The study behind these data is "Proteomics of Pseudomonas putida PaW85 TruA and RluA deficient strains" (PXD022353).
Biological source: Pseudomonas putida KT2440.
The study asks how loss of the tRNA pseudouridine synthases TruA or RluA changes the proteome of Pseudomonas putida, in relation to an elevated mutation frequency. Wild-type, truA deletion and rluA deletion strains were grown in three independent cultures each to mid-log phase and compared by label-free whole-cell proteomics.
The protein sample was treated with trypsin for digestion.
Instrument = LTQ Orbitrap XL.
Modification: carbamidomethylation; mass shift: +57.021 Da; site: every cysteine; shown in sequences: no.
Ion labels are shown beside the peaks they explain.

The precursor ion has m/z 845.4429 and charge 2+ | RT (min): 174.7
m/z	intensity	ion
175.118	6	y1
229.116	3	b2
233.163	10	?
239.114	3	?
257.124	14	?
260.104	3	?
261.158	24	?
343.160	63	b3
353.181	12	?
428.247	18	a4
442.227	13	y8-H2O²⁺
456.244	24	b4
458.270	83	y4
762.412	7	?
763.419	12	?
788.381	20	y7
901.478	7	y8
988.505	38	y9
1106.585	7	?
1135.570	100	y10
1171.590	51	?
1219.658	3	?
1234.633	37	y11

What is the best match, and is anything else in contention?
IDNLVFSINTDPSVR
Assignment confidence: fairly confident
Close rivals: LDNLVFSINTDPSVR - doubtful
Mass alone cannot separate the I and L versions.

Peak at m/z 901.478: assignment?
That's y8 at m/z 901.478, in other words the last 8 residues (INTDPSVR), charge 1+.

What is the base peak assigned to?
The peak at m/z 1135.570 is the ion y10, which here means the last 10 residues (FSINTDPSVR), charge 1+.

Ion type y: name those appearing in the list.
y1, y4, y7, y8, y9, y10 and y11.